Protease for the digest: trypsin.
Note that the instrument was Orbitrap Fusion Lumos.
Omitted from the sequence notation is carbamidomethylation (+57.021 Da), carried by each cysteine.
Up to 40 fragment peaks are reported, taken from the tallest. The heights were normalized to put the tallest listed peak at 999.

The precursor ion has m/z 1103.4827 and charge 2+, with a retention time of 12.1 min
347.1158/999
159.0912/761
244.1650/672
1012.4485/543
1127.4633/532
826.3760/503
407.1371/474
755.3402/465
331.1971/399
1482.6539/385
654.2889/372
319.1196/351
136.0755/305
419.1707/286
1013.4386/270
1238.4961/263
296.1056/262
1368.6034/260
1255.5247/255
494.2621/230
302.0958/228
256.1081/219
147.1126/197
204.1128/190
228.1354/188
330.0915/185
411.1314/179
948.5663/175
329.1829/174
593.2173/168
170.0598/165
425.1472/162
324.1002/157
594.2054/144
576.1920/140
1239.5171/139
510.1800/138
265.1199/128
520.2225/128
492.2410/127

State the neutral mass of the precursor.
2204.951 Da, found by subtracting 1.00728 from the m/z and multiplying the difference by 2.

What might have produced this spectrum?
WCYTLNIQDGEATCYSPK
Confidence in the match: almost certain

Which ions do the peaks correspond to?
ion	m/z
b2	347.12
immonium W	159.09
y2	244.17
y9	1012.45
y10	1127.46
y7	826.38
internal CYT-H2O	407.14
y6	755.34
y3	331.20
y13	1482.65
y5	654.29
a2	319.12
immonium Y	136.08
y11-NH3	1238.50
internal CY-CO	296.11
y12	1368.60
y11	1255.52
y4	494.26
internal DGE	302.10
y1	147.11
internal LN	228.14
internal CYS	411.13
internal TLN	329.18
b4-H2O	593.22
internal CYT	425.15
internal CY	324.10
b3	510.18
internal YT	265.12
internal YTLN	492.24

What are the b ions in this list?
b2 and b3.

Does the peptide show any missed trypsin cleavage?
Count: 0.